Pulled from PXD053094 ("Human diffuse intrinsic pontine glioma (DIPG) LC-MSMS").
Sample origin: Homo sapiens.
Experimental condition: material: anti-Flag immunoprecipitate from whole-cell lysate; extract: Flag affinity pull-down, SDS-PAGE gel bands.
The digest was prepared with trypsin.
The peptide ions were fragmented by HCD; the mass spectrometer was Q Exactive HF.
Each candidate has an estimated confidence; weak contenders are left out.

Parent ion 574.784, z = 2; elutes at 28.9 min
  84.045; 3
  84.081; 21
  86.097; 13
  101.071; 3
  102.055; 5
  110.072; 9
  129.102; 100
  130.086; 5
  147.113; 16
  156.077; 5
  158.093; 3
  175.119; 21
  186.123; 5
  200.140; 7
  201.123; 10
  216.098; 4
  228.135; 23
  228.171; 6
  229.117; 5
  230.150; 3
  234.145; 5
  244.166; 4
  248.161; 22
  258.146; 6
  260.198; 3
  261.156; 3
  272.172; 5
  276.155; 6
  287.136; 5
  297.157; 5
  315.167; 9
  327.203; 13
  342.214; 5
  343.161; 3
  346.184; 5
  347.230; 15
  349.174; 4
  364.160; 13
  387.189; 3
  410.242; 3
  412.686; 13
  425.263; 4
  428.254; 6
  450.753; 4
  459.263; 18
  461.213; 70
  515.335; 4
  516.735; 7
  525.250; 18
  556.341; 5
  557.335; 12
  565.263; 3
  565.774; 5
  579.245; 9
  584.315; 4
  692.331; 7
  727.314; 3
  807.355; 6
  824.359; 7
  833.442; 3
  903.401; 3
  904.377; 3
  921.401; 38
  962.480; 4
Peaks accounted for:
- 147.11: y1 +K
- 276.16: y2 +E
- 579.25: y4 +C[Propionamide]E
- 692.33: y5 +I
- 807.36: y6 +D
- 921.40: y7 +N
- 525.25: y8^2+ +K
- 228.17: b2 +VK
- 342.21: b3 +N
- 129.10: y1-H2O
- 130.09: y1-NH3
- 258.15: y2-H2O
- 387.19: y3-H2O
- 904.38: y7-NH3
- 516.74: y8-NH3^2+
- 565.77: parent-H2O^2+
- 343.16: int. NDI
- 84.05: Imm-E-H2O
- 84.08: Imm-K-NH3
- 86.10: Imm-L/I
- 102.06: Imm-E
Potential peptides:
1) VKNDIC[Propionamide]EEK (75%)